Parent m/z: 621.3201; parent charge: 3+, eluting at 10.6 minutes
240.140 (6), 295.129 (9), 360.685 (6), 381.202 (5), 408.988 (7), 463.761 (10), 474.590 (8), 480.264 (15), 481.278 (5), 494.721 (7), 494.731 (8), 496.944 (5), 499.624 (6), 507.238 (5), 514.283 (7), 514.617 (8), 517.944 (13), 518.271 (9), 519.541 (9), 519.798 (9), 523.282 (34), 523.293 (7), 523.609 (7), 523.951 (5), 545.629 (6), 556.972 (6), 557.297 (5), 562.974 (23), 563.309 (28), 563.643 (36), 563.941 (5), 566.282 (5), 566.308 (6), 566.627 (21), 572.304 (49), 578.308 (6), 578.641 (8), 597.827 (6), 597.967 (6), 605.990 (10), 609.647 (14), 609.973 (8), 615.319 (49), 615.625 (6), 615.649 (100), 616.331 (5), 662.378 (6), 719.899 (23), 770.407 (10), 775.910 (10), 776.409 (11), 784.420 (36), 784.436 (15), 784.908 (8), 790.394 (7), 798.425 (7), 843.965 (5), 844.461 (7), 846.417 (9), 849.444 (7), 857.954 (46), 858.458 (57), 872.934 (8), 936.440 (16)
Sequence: QIRQGNTKQRIDEFE
Assignment confidence: 90%
Next best: none found
PTMs: none; Elemental formula: C78H128N26O27; Monoisotopic mass: 1860.9442 Da; Precursor error: -3.1 ppm; Matched intensity: 44%
Fragment assignments:
precursor-NH3+++ 615.649
b14++ iso1 858.458
precursor-H2O+++ 615.319
b14++ 857.954
b13++ 784.420
b12++ 719.899
y7 936.440
b13-NH3++ iso1 776.409
b13-NH3++ 775.910
b8++ 463.761
y2 295.129
y14+++ 578.641
b7 798.425
b14-NH3++ 849.444
b5-NH3 566.308
b11++ 662.378

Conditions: Taxonomy: Mus musculus. The sample: material: kidney; extract: endogenous peptide extract. Was there a digestion step? No, the peptides were measured without protease treatment. For these measurements the instrument was timsTOF HT.